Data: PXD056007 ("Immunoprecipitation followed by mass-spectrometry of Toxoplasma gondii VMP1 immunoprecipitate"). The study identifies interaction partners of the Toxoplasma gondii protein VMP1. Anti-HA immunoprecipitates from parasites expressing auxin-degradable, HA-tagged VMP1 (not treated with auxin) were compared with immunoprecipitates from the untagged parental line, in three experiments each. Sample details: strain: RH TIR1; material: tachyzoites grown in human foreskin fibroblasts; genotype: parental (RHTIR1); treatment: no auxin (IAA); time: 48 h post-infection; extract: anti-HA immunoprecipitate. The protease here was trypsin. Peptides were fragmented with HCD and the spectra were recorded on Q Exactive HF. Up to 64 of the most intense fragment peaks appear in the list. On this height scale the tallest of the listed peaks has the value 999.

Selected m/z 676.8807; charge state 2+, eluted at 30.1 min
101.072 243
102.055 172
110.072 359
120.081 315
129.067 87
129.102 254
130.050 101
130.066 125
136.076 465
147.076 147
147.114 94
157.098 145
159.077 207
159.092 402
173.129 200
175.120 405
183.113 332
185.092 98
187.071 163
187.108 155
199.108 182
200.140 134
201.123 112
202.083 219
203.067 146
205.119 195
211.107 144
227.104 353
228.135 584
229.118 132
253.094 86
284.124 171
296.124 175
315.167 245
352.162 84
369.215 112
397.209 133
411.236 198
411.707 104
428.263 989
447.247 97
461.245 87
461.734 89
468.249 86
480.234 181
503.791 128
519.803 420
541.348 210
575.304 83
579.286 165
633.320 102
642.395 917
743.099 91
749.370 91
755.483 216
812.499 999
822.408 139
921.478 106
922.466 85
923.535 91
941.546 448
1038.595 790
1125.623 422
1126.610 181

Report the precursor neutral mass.
1351.747 Da [(m/z − 1.00728) × 2].

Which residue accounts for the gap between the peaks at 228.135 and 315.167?
Observed 87.032, residue mass 87.032, matched to serine (S).

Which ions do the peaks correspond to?
y8 at 812.50; y4 at 428.26; y6 at 642.40; y10 at 1038.60; b2 at 228.14; y9 at 941.55; y11 at 1125.62; y10 2+ at 519.80; y1 at 175.12; int PE at 227.10; int GV-CO at 129.10; b3 at 315.17; int NS at 202.08; y7 at 755.48; y5 at 541.35; int EG-CO at 159.08; y4-NH3 at 411.24; int PE-CO at 199.11; immonium E at 102.06; int PEG at 284.12; int EG at 187.07; int GV at 157.10; b2-NH3 at 211.11; a2 at 200.14; int PEGL at 397.21; int TIPG at 369.22; int SP at 185.09; y9-H2O at 923.54

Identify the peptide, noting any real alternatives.
INSPEGLTIPGVR
Reliability: 99%

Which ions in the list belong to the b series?
b2 and b3.

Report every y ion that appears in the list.
y1, y4, y5, y6, y7, y8, y9, y10 and y11.

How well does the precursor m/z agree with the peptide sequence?
The calculated m/z comes out at 676.8803, for an error of +0.7 ppm.

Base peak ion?
You are looking at y8 at m/z 812.499, which corresponds to the last 8 residues (GLTIPGVR), charge 1+.